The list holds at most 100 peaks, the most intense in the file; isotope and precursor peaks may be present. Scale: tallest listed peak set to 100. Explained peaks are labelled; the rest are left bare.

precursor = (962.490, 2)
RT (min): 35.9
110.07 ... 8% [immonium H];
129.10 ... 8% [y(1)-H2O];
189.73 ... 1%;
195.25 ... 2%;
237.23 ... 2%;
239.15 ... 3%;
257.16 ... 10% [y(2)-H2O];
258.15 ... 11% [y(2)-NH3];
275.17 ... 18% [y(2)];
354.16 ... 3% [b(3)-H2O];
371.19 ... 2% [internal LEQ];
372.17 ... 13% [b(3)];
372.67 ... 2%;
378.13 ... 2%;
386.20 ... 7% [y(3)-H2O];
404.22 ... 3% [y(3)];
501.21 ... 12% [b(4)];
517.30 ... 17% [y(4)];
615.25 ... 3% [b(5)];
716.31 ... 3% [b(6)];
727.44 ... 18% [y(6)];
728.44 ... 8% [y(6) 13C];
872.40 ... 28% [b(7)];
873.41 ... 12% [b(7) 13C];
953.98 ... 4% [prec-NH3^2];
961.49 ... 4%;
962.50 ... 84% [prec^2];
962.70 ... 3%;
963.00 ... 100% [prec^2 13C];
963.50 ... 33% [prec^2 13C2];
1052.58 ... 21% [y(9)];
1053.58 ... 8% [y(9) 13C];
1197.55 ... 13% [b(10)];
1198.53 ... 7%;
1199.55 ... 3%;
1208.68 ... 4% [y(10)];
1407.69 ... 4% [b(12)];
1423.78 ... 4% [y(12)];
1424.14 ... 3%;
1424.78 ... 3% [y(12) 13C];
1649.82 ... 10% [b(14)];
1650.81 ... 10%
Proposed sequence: SFHENTRPPMPILEQK (confidence 0.99)
Molecular formula: C85H134N24O25S
Theoretical neutral mass: 1922.9673 Da
Protein match: Collagen alpha-1(XX) chain (COL20A1, Q9P218)
Residues: 1212-1227
Organism: Homo sapiens
Measured neutral mass: 1922.965 Da
Residues the ladder does not order: S1-H3, P8-M10, P11-I12, Q15-K16

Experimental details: The specimen is from Homo sapiens. The data were collected using HCD fragmentation.